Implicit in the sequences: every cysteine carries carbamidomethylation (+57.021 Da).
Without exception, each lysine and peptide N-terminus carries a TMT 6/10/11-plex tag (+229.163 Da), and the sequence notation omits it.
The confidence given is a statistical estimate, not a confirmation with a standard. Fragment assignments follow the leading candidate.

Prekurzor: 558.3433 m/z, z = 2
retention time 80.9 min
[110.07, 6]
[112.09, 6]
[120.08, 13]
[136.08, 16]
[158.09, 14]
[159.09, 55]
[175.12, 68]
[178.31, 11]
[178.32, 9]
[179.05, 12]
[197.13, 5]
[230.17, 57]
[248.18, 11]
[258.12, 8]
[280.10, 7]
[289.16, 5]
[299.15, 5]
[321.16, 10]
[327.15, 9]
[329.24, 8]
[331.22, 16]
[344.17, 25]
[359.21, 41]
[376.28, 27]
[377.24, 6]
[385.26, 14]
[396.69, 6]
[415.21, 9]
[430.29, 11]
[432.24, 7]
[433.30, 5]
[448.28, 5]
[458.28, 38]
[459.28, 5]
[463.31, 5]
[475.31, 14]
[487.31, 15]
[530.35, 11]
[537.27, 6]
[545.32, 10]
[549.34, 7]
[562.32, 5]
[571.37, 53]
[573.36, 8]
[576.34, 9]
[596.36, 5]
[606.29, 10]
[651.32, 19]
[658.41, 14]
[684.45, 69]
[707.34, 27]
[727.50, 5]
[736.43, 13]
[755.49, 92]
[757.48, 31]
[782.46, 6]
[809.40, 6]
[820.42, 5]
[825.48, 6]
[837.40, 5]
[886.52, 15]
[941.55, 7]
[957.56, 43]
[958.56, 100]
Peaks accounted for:
mz,ion
112.09,Imm-R-NH3
158.09,y1-NH3
159.09,Imm-W
175.12,y1
230.17,whole tag
258.12,int. AW
331.22,a1
344.17,y2-NH3
359.21,b1
415.21,y3-NH3
430.29,a2
432.24,y3
458.28,b2
545.32,y4
549.34,p-H2O 2+
571.37,b3
658.41,y5
684.45,b4
727.50,a5
755.49,b5
757.48,y6
Putative peptide: EVLLAWR - almost certain
Chemical formula: C50[13C]4H87N12[15N]O12; Bonds covered: 6 of 6; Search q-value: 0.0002; Order not fixed by the main ion series: none

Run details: organism=Arabidopsis thaliana. Recorded for this sample: strain: Col-4; material: seedlings; genotype: wild type; medium: half-strength Murashige and Skoog, 1% sucrose, agar; fraction: 5. enzyme=trypsin. The spectra come from Orbitrap Fusion Lumos, and fragmentation was by HCD.